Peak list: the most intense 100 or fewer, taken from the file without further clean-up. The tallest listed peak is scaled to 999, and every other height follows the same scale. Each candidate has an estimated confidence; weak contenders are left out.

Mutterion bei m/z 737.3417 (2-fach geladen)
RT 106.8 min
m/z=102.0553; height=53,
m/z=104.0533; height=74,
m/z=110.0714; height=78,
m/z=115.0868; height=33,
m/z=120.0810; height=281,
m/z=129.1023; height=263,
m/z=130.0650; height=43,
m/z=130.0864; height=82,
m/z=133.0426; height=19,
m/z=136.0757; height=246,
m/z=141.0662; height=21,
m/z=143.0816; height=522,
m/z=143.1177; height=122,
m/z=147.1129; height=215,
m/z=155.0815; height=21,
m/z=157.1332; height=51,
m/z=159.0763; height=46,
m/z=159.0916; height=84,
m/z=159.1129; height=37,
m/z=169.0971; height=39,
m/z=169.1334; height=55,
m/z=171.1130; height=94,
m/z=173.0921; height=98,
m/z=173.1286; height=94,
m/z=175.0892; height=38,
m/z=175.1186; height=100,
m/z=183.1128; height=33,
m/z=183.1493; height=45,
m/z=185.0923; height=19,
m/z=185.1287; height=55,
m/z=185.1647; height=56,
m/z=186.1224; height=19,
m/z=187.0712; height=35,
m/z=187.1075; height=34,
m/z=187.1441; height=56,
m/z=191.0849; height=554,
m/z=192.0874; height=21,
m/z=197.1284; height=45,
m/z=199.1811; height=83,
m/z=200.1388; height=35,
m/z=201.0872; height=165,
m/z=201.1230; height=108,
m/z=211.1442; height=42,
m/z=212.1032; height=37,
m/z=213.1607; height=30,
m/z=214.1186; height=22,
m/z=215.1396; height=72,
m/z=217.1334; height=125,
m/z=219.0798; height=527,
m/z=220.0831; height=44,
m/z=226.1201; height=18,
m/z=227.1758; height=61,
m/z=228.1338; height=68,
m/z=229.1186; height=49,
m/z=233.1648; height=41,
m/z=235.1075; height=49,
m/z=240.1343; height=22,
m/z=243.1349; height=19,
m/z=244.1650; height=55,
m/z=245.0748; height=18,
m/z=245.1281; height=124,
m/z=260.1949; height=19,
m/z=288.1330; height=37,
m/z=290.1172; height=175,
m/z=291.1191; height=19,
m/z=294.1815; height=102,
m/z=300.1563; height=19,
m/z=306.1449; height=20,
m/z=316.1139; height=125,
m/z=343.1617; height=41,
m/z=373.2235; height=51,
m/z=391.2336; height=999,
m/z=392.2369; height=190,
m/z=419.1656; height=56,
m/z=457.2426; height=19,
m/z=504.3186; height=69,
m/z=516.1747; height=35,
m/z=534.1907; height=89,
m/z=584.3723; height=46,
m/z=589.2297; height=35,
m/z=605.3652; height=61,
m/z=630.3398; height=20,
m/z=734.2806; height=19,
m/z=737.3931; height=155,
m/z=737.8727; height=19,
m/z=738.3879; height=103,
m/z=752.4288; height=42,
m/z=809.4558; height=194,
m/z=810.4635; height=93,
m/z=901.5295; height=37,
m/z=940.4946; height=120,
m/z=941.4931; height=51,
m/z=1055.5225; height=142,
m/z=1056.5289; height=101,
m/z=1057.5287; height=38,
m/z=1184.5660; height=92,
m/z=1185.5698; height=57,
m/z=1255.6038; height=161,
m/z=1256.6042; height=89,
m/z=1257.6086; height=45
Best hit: AMSEDMGFTIPFK
ID confidence: 0.99
Modified residues: none
Molecular formula: C66H100N14O20S2
Monoisotopic mass: 1472.6680 Da
Error: +0.6 ppm
Explained intensity: 40%
Bond coverage: 10 of 12
Residues whose order the peaks leave open: A1-S3
What each peak is:
m/z 102.06: imm E
m/z 104.05: imm M
m/z 120.08: imm F
m/z 129.10: y1-H2O
m/z 130.09: y1-NH3
m/z 147.11: y1
m/z 175.09: a2
m/z 288.13: internal GFT-H2O
m/z 290.12: b3
m/z 291.12: b3 M+1
m/z 294.18: y2
m/z 306.14: internal GFT
m/z 373.22: y3-H2O
m/z 391.23: y3
m/z 392.24: y3 M+1
m/z 504.32: y4
m/z 516.17: b5-H2O
m/z 534.19: b5
m/z 605.37: y5
m/z 752.43: y6
m/z 809.46: y7
m/z 810.46: y7 M+1
m/z 940.49: y8
m/z 941.49: y8 M+1
m/z 1055.52: y9
m/z 1056.53: y9 M+1
m/z 1057.53: y9 M+2
m/z 1184.57: y10
m/z 1185.57: y10 M+1

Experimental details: Proteolytic enzyme: trypsin.